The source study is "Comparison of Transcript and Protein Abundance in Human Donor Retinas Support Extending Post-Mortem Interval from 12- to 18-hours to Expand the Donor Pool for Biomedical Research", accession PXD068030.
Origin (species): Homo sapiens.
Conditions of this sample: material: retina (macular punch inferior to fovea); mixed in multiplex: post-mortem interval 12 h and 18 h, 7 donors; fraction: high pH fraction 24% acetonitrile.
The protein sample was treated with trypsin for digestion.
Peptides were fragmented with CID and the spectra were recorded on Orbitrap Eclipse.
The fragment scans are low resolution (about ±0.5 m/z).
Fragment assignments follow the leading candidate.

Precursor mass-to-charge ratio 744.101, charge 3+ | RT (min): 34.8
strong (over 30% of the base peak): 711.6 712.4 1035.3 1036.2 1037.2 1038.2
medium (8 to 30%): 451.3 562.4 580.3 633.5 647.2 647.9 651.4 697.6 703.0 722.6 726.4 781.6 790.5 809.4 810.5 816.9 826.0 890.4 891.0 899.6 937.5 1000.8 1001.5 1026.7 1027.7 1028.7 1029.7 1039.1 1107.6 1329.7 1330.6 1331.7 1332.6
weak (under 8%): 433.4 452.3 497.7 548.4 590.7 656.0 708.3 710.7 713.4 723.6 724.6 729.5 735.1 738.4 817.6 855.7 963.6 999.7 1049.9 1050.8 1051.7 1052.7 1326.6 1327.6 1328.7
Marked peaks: 451.3 y1; 452.3 y1+i; 562.4 b4^2 or y2-18; 580.3 y2; 647.2 b6^2; 651.4 y3; 711.6 b7^2; 781.6 b9-18^2; 790.5 b9^2; 809.4 y5; 810.5 y5+i; 826.0 b10^2; 899.6 y11^2; 937.5 y6; 1107.6 y8
Match: [TMTpro]-QK[TMTpro]EEGLQASAEK[TMTpro], 99%
Molecular formula: C78[13C]21H167N19[15N]6O31
Bonds covered: 7 of 11
Protein: Ankyrin-2 (ANK2, Q01484)
Position in protein: 1714-1725
Organism: Homo sapiens
Neutral mass: 2229.281 Da
Stretches of unproven order: K2-E4, G5-L6, A8-S9